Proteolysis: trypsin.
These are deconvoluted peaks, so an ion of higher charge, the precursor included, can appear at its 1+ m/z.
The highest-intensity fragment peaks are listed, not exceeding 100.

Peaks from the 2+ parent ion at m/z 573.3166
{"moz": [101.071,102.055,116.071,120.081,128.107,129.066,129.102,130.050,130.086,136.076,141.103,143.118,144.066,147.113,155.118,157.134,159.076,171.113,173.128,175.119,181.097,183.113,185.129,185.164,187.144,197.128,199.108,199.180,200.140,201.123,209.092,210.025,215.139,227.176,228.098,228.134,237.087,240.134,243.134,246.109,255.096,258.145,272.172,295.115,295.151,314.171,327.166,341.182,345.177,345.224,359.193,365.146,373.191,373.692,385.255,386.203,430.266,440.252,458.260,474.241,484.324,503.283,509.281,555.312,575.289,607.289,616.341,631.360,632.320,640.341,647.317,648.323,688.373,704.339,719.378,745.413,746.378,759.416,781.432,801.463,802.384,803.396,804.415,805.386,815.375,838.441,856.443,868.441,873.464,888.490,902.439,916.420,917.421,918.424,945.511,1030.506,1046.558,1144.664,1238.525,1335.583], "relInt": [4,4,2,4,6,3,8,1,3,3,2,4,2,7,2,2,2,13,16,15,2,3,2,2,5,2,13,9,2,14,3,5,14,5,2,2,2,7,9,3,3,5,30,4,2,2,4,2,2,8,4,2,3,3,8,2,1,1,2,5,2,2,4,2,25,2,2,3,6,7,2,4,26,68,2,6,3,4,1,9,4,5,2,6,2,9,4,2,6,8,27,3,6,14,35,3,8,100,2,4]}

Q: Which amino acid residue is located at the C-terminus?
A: R (arginine).

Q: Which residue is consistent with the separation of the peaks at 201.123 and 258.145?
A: Observed 57.022, residue mass 57.021, matched to glycine (G).

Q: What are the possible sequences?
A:
#1 VTGSLITNNAR: very high, 99%

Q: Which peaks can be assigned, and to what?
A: 173.128 is a2; 175.119 is y1; 183.113 is b2-H2O; 201.123 is b2; 228.098 is int TGS-H2O; 240.134 is b3-H2O; 246.109 is int TGS; 258.145 is b3; 327.166 is b4-H2O; 345.177 is b4; 359.193 is int TGSL; 430.266 is a5; 440.252 is b5-H2O; 458.260 is b5; 474.241 is y4; 575.289 is y5; 688.373 is y6; 801.463 is y7; 888.490 is y8; 945.511 is y9; 1046.558 is y10

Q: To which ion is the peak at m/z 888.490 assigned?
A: Ion y8 is the peak at m/z 888.490: the last 8 residues (SLITNNAR), charge 1+.